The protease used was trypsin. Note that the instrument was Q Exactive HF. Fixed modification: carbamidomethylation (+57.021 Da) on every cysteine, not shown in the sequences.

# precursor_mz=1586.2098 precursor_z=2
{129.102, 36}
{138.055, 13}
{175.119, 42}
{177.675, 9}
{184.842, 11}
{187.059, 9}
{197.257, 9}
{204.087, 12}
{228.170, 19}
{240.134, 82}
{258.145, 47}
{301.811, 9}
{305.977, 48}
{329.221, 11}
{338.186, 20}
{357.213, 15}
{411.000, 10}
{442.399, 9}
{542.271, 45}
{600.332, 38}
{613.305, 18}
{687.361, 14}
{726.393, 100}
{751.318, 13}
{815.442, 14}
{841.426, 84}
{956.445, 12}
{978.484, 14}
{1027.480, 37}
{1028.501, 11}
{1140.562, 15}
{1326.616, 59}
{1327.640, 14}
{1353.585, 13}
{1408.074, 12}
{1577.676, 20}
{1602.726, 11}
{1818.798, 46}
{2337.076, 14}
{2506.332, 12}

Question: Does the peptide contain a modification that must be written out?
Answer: None to report.

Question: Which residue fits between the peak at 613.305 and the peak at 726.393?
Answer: That is a gap of 113.088, so it matches leucine or isoleucine (L/I) (residue mass 113.084).

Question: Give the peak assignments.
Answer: y1 175.12, VK internal 228.17, b3-18 240.13, b3 258.15, y2 338.19, b4 357.21, y4 542.27, b6 600.33, y5 613.31, b7 687.36, y6 726.39, b8 815.44, y7 841.43, y8 956.45, b9 978.48, y9 1027.48, y10 1140.56, y12 1326.62, b12 1353.59, precursor-17^2 1577.68, y14 1602.73, y16 1818.80

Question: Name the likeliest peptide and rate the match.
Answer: {"GSLVKDSQYEMDSEFEGELADDLAGFYR": "99%"}

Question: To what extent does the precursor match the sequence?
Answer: The calculated m/z equals 1586.2086; accordingly, the error equals +0.8 ppm.

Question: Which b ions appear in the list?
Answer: b3, b4, b6, b7, b8, b9 and b12.

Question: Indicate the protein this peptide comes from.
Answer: Aminopeptidase N (ANPEP, P15144), residues 168 to 195.

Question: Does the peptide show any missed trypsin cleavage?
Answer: 1, located after K5.